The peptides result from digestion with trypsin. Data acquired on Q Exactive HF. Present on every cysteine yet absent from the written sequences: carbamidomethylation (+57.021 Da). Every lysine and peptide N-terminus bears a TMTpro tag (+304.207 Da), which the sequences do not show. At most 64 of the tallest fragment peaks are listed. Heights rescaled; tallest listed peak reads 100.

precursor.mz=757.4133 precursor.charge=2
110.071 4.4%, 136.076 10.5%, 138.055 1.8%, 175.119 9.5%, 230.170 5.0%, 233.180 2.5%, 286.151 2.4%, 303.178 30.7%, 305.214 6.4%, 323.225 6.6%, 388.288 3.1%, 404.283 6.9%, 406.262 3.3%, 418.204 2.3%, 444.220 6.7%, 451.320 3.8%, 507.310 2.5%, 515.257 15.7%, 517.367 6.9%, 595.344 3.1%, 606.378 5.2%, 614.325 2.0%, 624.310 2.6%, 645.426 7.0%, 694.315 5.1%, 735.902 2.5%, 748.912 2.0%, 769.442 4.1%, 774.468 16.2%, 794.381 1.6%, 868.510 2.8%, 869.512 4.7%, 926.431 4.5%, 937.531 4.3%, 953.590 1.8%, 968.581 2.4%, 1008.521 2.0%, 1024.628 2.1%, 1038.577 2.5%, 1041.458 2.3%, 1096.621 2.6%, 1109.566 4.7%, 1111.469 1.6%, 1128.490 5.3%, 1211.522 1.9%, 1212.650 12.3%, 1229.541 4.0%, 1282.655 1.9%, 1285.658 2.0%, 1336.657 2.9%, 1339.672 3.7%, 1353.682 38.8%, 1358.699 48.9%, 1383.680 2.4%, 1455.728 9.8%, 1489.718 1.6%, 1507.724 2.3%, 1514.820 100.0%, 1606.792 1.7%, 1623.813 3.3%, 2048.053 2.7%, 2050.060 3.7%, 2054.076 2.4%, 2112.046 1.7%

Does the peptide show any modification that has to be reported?
No reportable modification.

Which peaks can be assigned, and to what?
y1 +R 175.119; y2 +Q 303.178; y3 +D 418.204; b1 +T 406.262; b2 +T 507.310; b3 +V 606.378; b4 +Y 769.442; b5 +V 868.510; b7 +VE 1096.621; y2-NH3 286.151; imm(Y) 136.076; tag ion 305.214

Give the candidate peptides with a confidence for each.
- TTVYVVEDQR (99%)

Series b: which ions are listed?
b1, b2, b3, b4, b5 and b7.

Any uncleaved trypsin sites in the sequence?
The peptide contains none.

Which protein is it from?
Cysteine-rich and transmembrane domain-containing protein 1 (Cystm1, D3ZR95), residues 95 to 104.

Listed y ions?
y1, y2 and y3.